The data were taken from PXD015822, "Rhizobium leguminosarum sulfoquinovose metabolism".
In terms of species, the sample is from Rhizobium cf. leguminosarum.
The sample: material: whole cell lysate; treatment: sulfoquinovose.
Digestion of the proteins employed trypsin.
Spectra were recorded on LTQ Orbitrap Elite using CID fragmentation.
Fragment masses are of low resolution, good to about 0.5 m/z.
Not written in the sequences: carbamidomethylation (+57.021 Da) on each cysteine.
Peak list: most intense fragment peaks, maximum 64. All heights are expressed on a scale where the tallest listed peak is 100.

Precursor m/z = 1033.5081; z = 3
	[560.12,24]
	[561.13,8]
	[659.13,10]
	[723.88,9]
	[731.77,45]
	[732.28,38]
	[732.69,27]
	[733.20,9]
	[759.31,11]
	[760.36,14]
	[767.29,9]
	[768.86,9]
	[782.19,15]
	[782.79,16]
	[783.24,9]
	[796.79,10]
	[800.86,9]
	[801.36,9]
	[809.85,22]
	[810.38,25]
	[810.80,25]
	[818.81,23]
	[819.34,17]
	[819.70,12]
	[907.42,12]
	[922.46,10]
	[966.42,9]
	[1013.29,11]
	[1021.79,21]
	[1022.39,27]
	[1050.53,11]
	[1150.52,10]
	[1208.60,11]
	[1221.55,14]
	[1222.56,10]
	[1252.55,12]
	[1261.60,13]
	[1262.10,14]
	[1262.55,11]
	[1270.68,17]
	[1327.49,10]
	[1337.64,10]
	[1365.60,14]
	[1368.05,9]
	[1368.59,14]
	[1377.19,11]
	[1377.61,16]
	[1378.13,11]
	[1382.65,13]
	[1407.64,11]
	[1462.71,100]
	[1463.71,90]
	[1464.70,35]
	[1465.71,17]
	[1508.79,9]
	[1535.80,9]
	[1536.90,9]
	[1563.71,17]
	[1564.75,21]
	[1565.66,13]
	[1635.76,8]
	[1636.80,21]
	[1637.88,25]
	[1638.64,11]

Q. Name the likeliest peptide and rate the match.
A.
1) KPPNSAGDLGLGTGAGAATPGSAQDFTVNVGDR [99%]

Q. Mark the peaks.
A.
m/z 560.12: y(5)
m/z 561.13: y(5) isotope
m/z 723.88: b(17)-H2O^2
m/z 731.77: y(14)^2
m/z 759.31: b(18)-H2O^2
m/z 760.36: y(7)
m/z 767.29: b(8)
m/z 768.86: b(18)^2
m/z 818.81: b(19)^2
m/z 907.42: y(8)
m/z 1022.39: y(9)
m/z 1050.53: b(11)
m/z 1150.52: y(10)
m/z 1208.60: b(13)
m/z 1221.55: y(11)
m/z 1222.56: y(11) isotope
m/z 1252.55: y(27)^2
m/z 1365.60: y(13)
m/z 1462.71: y(14) or b(32)^2
m/z 1535.80: b(18)
m/z 1536.90: b(18) isotope
m/z 1563.71: y(15)
m/z 1636.80: b(19)
m/z 1637.88: b(19) isotope

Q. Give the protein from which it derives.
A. Peptidoglycan-associated lipoprotein (pal, A0A179BSB7, Rhizobium leguminosarum), residues 36 to 68.

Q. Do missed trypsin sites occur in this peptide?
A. No missed sites.

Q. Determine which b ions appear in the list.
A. b8, b11, b13, b18 and b19.

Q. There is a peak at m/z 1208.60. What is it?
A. m/z 1208.60 = b(13); the first 13 residues (KPPNSAGDLGLGT), charge 1+.